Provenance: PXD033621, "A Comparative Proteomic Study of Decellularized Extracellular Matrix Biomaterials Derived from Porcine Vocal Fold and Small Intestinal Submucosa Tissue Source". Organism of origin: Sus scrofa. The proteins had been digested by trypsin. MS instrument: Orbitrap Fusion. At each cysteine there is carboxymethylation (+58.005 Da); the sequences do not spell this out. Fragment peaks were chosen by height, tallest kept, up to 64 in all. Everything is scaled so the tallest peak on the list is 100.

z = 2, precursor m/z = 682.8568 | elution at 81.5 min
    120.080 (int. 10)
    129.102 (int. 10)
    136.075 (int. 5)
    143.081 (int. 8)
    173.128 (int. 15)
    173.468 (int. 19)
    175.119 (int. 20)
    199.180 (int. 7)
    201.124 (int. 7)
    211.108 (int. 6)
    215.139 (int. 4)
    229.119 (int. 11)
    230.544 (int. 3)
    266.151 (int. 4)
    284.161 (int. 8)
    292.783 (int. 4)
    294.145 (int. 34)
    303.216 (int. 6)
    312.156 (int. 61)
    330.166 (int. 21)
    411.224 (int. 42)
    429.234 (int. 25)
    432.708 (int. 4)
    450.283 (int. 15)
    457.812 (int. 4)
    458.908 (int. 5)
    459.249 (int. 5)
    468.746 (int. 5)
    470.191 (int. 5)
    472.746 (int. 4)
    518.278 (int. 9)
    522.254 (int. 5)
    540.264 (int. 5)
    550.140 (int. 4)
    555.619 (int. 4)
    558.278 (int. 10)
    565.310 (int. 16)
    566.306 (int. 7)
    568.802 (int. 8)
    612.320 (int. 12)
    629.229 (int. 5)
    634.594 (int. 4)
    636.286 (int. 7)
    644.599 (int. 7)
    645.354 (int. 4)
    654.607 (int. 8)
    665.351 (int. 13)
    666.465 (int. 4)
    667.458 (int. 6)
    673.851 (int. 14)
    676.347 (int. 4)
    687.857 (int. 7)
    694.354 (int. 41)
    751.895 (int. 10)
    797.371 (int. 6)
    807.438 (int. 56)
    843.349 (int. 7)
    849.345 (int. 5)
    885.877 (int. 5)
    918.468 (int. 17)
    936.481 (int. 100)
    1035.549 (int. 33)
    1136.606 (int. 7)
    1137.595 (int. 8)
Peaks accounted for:
y1 +R 175.119
y2 +K 303.216
y3 +F 450.283
y4 +D 565.310
y5 +E 694.354
y6 +L 807.438
y7 +E 936.481
y7 2+ 468.746
y8 +V 1035.549
y8 2+ 518.278
y9 +T 1136.606
y9 2+ 568.802
y10 2+ +S 612.320
b2 +(fo)-IS 229.119
b3 +T 330.166
b4 +V 429.234
b5 +E 558.278
y5-H2O 676.347
y7-H2O 918.468
b2-H2O 211.108
b3-H2O 312.156
b4-H2O 411.224
b5-H2O 540.264
a2 201.124
precursor-H2O 2+ 673.851
imm(F) 120.080
Sequence: (fo)-ISTVELEDFKR
Match confidence: fairly high
Monoisotopic mass: 1363.6983 Da | Error: +0.5 ppm | Share of listed intensity explained: 67% | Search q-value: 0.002 | Organism: Sus scrofa